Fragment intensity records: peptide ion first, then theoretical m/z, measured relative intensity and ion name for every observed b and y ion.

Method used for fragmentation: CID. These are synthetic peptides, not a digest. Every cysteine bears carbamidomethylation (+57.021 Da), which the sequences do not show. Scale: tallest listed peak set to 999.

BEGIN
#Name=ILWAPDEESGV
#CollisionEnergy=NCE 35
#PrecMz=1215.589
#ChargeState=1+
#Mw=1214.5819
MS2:
391.182 / 2 y4
413.255 / 12 b3
484.292 / 33 b4
520.225 / 13 y5
581.345 / 16 b5
635.252 / 3 y6
696.372 / 38 b6
732.305 / 999 y7
803.342 / 509 y8
825.414 / 77 b7
954.457 / 215 b8
989.421 / 353 y9
1041.489 / 123 b9
1098.510 / 294 b10
1102.505 / 10 y10
END

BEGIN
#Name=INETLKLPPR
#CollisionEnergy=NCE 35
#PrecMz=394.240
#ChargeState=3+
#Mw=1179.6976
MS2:
175.119 / 9 y1
185.116 / 25 y3^2
228.134 / 35 b2
241.658 / 22 y4^2
272.172 / 24 y2
305.705 / 12 y5^2
350.205 / 16 b6^2
357.177 / 15 b3
362.247 / 21 y6^2
369.224 / 148 y3
406.747 / 5 b7^2
412.771 / 30 y7^2
455.274 / 6 b8^2
458.225 / 13 b4
477.293 / 334 y8^2
482.309 / 112 y4
503.800 / 6 b9^2
534.314 / 999 y9^2
571.309 / 15 b5
610.404 / 3 y5
699.404 / 25 b6
723.488 / 1 y6
812.488 / 4 b7
824.535 / 1 y7
953.578 / 1 y8
END

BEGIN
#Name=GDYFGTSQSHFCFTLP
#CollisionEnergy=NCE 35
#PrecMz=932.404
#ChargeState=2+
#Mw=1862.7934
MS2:
330.202 / 25 y3
336.119 / 14 b3
477.271 / 36 y4
483.187 / 25 b4
540.209 / 23 b5
568.763 / 4 y9^2
612.279 / 18 y10^2
614.257 / 20 b11^2
637.301 / 3 y5
641.257 / 43 b6
691.314 / 26 y12^2
694.272 / 15 b12^2
764.848 / 63 y13^2
784.370 / 122 y6
818.330 / 999 b14^2
846.380 / 48 y14^2
856.347 / 40 b8
903.893 / 16 y15^2
921.429 / 32 y7
943.379 / 14 b9
1008.461 / 33 y8
1080.438 / 70 b10
1136.519 / 37 y9
1223.551 / 98 y10
1227.506 / 88 b11
1324.599 / 29 y11
1381.620 / 77 y12
1387.537 / 200 b12
1534.606 / 283 b13
1635.653 / 366 b14
1748.737 / 145 b15
END

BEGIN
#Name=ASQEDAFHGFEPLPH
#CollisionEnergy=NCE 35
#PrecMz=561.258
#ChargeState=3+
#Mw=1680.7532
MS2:
159.076 / 3 b2
232.137 / 44 y4^2
253.130 / 94 y2
287.135 / 21 b3
296.658 / 2 y5^2
366.214 / 4 y3
370.192 / 4 y6^2
416.178 / 50 b4
443.688 / 35 b8^2
463.266 / 220 y4
467.233 / 93 y8^2
472.199 / 15 b9^2
540.767 / 336 y9^2
545.733 / 28 b10^2
576.285 / 100 y10^2
592.309 / 37 y5
602.242 / 17 b6
610.254 / 158 b11^2
633.799 / 417 y11^2
658.781 / 23 b12^2
698.320 / 999 y12^2
715.323 / 50 b13^2
739.377 / 10 y6
749.310 / 12 b7
762.349 / 758 y13^2
796.399 / 104 y7
805.865 / 88 y14^2
886.369 / 7 b8
933.458 / 15 y8
943.390 / 6 b9
1080.526 / 1 y9
1090.459 / 6 b10
1151.563 / 1 y10
1219.501 / 11 b11
1266.590 / 1 y11
1429.638 / 1 b13
END

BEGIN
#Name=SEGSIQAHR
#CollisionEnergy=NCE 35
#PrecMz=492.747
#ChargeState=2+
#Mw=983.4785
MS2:
175.119 / 133 y1
217.082 / 165 b2
256.140 / 40 y4^2
274.103 / 71 b3
312.178 / 196 y2
356.198 / 58 y6^2
361.135 / 109 b4
383.215 / 295 y3
384.709 / 999 y7^2
449.230 / 98 y8^2
474.219 / 356 b5
511.274 / 460 y4
602.278 / 43 b6
624.358 / 225 y5
673.315 / 45 b7
711.390 / 107 y6
768.411 / 593 y7
810.374 / 146 b8
END